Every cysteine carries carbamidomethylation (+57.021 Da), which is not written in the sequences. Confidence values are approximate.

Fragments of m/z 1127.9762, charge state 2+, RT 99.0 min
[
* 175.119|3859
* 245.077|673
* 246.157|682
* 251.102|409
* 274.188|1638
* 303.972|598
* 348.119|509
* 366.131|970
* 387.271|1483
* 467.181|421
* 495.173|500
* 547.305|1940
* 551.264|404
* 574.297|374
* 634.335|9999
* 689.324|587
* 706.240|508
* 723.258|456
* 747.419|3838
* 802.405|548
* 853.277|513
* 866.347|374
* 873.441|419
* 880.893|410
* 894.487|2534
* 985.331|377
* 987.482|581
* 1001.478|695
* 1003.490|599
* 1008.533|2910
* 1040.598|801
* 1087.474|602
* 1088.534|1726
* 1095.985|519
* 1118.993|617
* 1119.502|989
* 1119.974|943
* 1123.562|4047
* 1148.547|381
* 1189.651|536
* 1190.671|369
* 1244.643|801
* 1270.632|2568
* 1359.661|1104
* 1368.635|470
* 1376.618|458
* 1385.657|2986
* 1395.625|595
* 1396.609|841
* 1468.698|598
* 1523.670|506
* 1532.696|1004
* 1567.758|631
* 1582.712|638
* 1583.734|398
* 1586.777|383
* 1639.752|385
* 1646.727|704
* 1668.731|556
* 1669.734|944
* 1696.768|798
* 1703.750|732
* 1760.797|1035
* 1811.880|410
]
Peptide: YSDEGGNM[Oxidation]DFDNFISCLVR [99%]
Molecular formula: C95H139N25O35S2 | Monoisotopic mass: 2253.9307 Da | Matched intensity: 70% | Backbone bonds with an ion: 17 of 18 | Species: Bos taurus | Measured neutral mass: 2253.938 Da | Order taken from the database: Y1-S2
Ion assignments:
| m/z | ion |
|---|---|
| 175.119 | y1 |
| 245.077 | DE internal |
| 251.102 | b2 |
| 274.188 | y2 |
| 348.119 | b3-H2O |
| 366.131 | b3 |
| 387.271 | y3 |
| 467.181 | a4 |
| 495.173 | b4 |
| 547.305 | y4 |
| 634.335 | y5 |
| 706.240 | b7-NH3 |
| 723.258 | b7 |
| 747.419 | y6 |
| 853.277 | b8-NH3 |
| 880.893 | y15^2 |
| 894.487 | y7 |
| 985.331 | b9 |
| 1008.533 | y8 |
| 1123.562 | y9 |
| 1270.632 | y10 |
| 1368.635 | y11-NH3 |
| 1385.657 | y11 |
| 1468.698 | y12-CH4SO |
| 1532.696 | y12 |
| 1639.752 | y14-CH4SO |
| 1646.727 | y13 |
| 1696.768 | y15-CH4SO |
| 1703.750 | y14 |
| 1760.797 | y15 |

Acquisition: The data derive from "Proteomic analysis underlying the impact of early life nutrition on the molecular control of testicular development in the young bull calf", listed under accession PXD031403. The sample under study is from Bos taurus. Sample conditions: material: testes parenchyma. Proteins were digested with trypsin. Measured on Q Exactive (HCD).